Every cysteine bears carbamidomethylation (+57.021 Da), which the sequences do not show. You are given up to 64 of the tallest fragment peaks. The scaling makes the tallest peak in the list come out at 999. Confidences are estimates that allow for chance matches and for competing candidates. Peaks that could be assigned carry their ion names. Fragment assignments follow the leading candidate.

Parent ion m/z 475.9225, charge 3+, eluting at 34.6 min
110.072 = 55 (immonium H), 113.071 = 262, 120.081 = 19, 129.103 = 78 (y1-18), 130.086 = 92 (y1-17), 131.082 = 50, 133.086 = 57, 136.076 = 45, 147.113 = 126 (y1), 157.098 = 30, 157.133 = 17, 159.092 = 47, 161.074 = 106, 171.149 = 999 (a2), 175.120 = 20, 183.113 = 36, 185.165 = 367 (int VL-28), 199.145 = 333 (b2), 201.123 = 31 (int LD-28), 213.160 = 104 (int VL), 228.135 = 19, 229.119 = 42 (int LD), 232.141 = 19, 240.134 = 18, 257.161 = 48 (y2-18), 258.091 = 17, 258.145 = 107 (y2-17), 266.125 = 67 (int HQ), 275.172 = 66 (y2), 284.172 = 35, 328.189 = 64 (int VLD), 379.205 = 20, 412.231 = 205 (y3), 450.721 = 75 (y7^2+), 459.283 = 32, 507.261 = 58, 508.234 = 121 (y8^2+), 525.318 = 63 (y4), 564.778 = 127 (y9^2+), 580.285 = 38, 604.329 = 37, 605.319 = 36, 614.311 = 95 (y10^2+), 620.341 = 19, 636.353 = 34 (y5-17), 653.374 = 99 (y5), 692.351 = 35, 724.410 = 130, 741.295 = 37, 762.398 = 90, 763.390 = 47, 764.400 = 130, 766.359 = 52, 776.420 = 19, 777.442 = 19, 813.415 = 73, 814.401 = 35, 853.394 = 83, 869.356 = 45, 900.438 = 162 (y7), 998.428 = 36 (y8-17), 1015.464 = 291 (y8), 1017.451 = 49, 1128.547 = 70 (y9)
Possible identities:
1. VVVLDSCQIHQK - secure
Modifications: only the fixed ones; Molecular formula: C61H104N18O19S; Calculated mass: 1424.7446 Da; Precursor error: +0.8 ppm; Explained intensity: 68%; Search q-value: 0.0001; Observed mass: 1424.746 Da; Order not fixed by the main ion series: S6-C7

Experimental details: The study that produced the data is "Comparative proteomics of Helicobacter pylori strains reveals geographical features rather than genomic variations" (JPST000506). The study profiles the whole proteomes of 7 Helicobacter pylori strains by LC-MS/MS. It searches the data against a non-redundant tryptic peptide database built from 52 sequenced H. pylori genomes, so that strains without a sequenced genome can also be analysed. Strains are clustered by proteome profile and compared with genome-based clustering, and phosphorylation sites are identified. Sample details: organism: Helicobacter pylori. The digestion used trypsin.